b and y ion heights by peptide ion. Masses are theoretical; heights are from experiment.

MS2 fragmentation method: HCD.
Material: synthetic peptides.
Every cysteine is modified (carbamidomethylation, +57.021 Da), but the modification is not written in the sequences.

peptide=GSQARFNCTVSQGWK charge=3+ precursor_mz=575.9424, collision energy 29
- 145.061 (243) b2
- 147.113 (824) y1
- 303.156 (115) y5^2
- 333.192 (85) y2
- 390.214 (156) y3
- 461.203 (106) b8^2
- 500.258 (225) b5
- 511.727 (212) b9^2
- 561.261 (118) b10^2
- 605.304 (1000) y5
- 647.326 (176) b6
- 691.835 (238) y11^2
- 704.373 (871) y6
- 727.354 (743) y12^2
- 761.369 (274) b7
- 791.383 (622) y13^2
- 805.420 (446) y7
- 965.451 (207) y8

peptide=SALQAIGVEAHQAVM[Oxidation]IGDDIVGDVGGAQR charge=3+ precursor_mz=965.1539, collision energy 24
- 175.119 (92) y1
- 272.160 (58) b3
- 431.236 (77) y4
- 471.256 (246) b5
- 488.258 (272) y5
- 584.340 (117) b6
- 587.326 (118) y6
- 686.347 (87) y14^2
- 702.353 (122) y7
- 759.374 (1000) y8
- 761.888 (428) b15^2
- 818.430 (87) b16^2
- 858.443 (819) y9
- 904.454 (71) b18^2
- 961.967 (297) b19^2
- 1018.510 (250) b20^2
- 1068.044 (80) b21^2
- 1086.554 (92) y11
- 1155.561 (301) y23^2
- 1201.581 (108) y12
- 1203.602 (84) b24^2
- 1212.103 (239) y24^2
- 1258.602 (212) y13
- 1260.624 (92) b26^2
- 1371.686 (83) y14
- 1375.733 (226) b14

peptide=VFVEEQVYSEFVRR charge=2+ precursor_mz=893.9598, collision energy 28
- 175.119 (749) y1
- 247.144 (616) b2
- 346.213 (112) b3
- 475.255 (105) b4
- 577.357 (298) y4
- 592.315 (601) y9^2
- 604.298 (111) b5
- 656.836 (1000) y10^2
- 732.356 (160) b6
- 770.891 (346) y12^2
- 793.432 (134) y6
- 831.425 (121) b7
- 844.426 (156) y13^2
- 956.495 (278) y7
- 1612.801 (445) b13

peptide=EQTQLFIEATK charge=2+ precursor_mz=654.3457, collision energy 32
- 147.113 (152) y1
- 248.160 (227) y2
- 258.108 (260) b2
- 319.198 (367) y3
- 354.700 (11) y6^2
- 359.156 (42) b3
- 448.240 (522) y4
- 475.271 (10) y8^2
- 487.215 (11) b4
- 525.795 (11) y9^2
- 561.324 (489) y5
- 600.299 (25) b5
- 708.393 (1000) y6
- 747.367 (6) b6
- 821.477 (702) y7
- 949.535 (225) y8
- 1050.583 (499) y9
- 1161.579 (22) b10

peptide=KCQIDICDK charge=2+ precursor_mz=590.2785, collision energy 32
- 147.113 (275) y1
- 262.140 (385) y2
- 289.133 (263) b2
- 323.155 (24) b5^2
- 379.697 (8) b6^2
- 417.191 (90) b3
- 422.170 (703) y3
- 526.231 (119) y8^2
- 530.276 (106) b4
- 535.254 (674) y4
- 645.302 (417) b5
- 650.281 (561) y5
- 758.387 (197) b6
- 763.365 (474) y6
- 891.424 (515) y7
- 918.417 (64) b7
- 1033.444 (212) b8
- 1051.455 (1000) y8

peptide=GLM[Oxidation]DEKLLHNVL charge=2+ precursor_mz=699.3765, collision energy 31
- 132.102 (59) y1
- 171.113 (195) b2
- 231.170 (32) y2
- 318.148 (96) b3
- 433.175 (63) b4
- 482.272 (272) y4
- 562.218 (67) b5
- 584.295 (1000) b10^2
- 595.356 (58) y5
- 614.324 (92) y10^2
- 633.829 (237) b11^2
- 690.313 (47) b6
- 708.440 (79) y6
- 803.397 (101) b7
- 836.535 (81) y7
- 916.481 (255) b8
- 965.578 (72) y8
- 1053.540 (135) b9
- 1080.605 (140) y9

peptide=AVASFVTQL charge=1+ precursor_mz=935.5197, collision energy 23
- 171.113 (12) b2
- 242.150 (37) b3
- 260.160 (92) y2
- 329.182 (71) b4
- 361.208 (208) y3
- 460.277 (184) y4
- 476.250 (552) b5
- 575.319 (1000) b6
- 607.345 (128) y5
- 676.366 (522) b7
- 694.377 (125) y6
- 765.414 (112) y7
- 804.425 (646) b8

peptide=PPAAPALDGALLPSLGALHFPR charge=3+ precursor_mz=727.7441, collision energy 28
- 175.119 (17) y1
- 266.150 (19) b3
- 272.172 (80) y2
- 278.653 (15) y4^2
- 337.187 (89) b4
- 370.714 (21) y6^2
- 399.224 (31) y7^2
- 419.240 (77) y3
- 455.767 (40) y8^2
- 499.283 (22) y9^2
- 505.277 (20) b6
- 547.809 (1000) y10^2
- 556.299 (98) y4
- 604.351 (156) y11^2
- 618.361 (32) b7
- 660.893 (18) y12^2
- 669.383 (42) y5
- 696.411 (17) y13^2
- 733.388 (50) b8
- 740.420 (75) y6
- 782.436 (24) y15^2
- 790.409 (77) b9
- 797.442 (261) y7
- 861.446 (410) b10
- 881.996 (46) b19^2
- 910.526 (45) y8
- 923.023 (90) y18^2
- 955.530 (51) b20^2
- 958.541 (31) y19^2
- 974.531 (509) b11
- 997.558 (78) y9
- 1042.586 (21) y21^2
- 1087.615 (305) b12
- 1094.611 (872) y10
- 1207.695 (49) y11

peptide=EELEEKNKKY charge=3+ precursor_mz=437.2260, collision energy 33
- 182.081 (558) y1
- 259.092 (206) b2
- 276.661 (38) y4^2
- 310.176 (434) y2
- 340.708 (225) y5^2
- 372.177 (107) b3
- 405.229 (421) y6^2
- 469.751 (674) y7^2
- 526.293 (1000) y8^2
- 552.314 (221) y4
- 564.798 (276) b9^2
- 590.814 (76) y9^2
- 680.409 (197) y5
- 809.452 (179) y6
- 938.494 (90) y7